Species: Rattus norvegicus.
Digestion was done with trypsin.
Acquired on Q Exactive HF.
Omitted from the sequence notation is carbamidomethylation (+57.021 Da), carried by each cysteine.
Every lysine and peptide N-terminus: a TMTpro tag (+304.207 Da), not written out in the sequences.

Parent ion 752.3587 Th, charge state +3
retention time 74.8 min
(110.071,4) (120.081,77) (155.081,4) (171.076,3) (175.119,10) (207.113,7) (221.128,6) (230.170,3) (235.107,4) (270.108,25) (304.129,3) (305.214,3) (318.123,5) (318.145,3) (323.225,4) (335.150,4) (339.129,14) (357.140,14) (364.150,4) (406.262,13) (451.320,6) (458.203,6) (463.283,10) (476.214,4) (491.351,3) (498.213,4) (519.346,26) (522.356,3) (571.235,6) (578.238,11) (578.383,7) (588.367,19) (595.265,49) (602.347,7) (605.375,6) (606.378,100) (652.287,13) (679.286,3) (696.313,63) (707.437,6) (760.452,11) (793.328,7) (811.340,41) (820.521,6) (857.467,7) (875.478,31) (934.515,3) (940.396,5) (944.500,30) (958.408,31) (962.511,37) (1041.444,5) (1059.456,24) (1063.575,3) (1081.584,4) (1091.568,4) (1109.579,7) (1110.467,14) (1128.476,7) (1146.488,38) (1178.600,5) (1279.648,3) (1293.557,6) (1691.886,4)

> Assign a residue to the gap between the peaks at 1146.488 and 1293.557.
Between the peaks lies a gap of 147.069, matching phenylalanine (F), for which the residue mass is 147.068.

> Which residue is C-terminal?
Arginine [R].

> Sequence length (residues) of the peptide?
Peptide length = 17 residues.

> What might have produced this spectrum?
1. TLSPGDSFSTFDTPYCR (prob. 99%)

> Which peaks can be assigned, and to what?
120.081 (immonium F); 155.081 (internal PG); 175.119 (y1); 207.113 (internal SF-CO); 235.107 (internal SF); 270.108 (internal PGD); 305.214 (cleaved tag); 318.123 (y2-NH3); 335.150 (y2); 357.140 (internal SPGD); 364.150 (internal TFD); 406.262 (b1); 491.351 (a2); 498.213 (y3); 519.346 (b2); 578.238 (y4-NH3); 578.383 (a3); 588.367 (b3-H2O); 595.265 (y4); 606.378 (b3); 679.286 (y5-NH3); 696.313 (y5); 760.452 (b5); 793.328 (y6-H2O); 811.340 (y6); 857.467 (b6-H2O); 875.478 (b6); 934.515 (a7); 940.396 (y7-H2O); 944.500 (b7-H2O); 958.408 (y7); 962.511 (b7); 1041.444 (y8-H2O); 1059.456 (y8); 1081.584 (a8); 1091.568 (b8-H2O); 1109.579 (b8); 1128.476 (y9-H2O); 1146.488 (y9); 1178.600 (b9-H2O); 1279.648 (b10-H2O); 1293.557 (y10)